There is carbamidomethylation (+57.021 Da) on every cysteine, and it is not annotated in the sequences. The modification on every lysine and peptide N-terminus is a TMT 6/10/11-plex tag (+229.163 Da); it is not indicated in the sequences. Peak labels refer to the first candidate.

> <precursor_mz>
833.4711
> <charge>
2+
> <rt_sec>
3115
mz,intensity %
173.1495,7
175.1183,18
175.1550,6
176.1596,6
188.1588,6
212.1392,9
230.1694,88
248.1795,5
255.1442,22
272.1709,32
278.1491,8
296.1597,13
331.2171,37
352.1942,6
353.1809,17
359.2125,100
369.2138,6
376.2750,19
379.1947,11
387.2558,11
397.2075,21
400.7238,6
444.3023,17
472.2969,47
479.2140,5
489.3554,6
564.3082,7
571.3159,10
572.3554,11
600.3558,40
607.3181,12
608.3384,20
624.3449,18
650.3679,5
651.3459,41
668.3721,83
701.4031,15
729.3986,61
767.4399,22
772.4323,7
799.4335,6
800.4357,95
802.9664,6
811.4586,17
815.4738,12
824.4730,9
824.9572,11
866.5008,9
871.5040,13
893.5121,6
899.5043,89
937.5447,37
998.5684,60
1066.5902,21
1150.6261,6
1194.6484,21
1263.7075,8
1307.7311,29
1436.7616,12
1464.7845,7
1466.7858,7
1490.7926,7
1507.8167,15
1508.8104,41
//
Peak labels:
ion	m/z
y1	175.1183
y2	272.1709
y5	571.3159
y6	668.3721
y7	767.4399
y8	866.5008
y9	937.5447
y10	1066.5902
y11	1194.6484
y12	1307.7311
b1	359.2125
b2	472.2969
b3	600.3558
b4	729.3986
b5	800.4357
b6	899.5043
b7	998.5684
y2-NH3	255.1442
y6-H2O	650.3679
y6-NH3	651.3459
a1	331.2171
a2	444.3023
a3	572.3554
a4	701.4031
a6	871.5040
prec-H2O²⁺	824.4730
prec-NH3²⁺	824.9572
internal-PPT-H2O	278.1491
internal-PPT	296.1597
internal-PPTT	397.2075
tag ion	230.1694
Possible sequences:
* ELQEAVVPPTTPR [99%]
Mods: only the fixed ones | Chemical formula: C71[13C]4H125N18[15N]O23 | Precursor mass error: -1.4 ppm | Share of listed intensity explained: 76% | Cleavages seen: 10 of 12 | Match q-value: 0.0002 | Source protein: Msx2-interacting protein (Spen, Q62504) | Precursor neutral mass: 1664.928 Da | Order not fixed by the main ion series: P9-T11

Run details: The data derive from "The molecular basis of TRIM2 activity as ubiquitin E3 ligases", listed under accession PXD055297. Species in the dataset: Homo sapiens and Mus musculus. Protease for the digest: trypsin. Fragment ions were generated by HCD.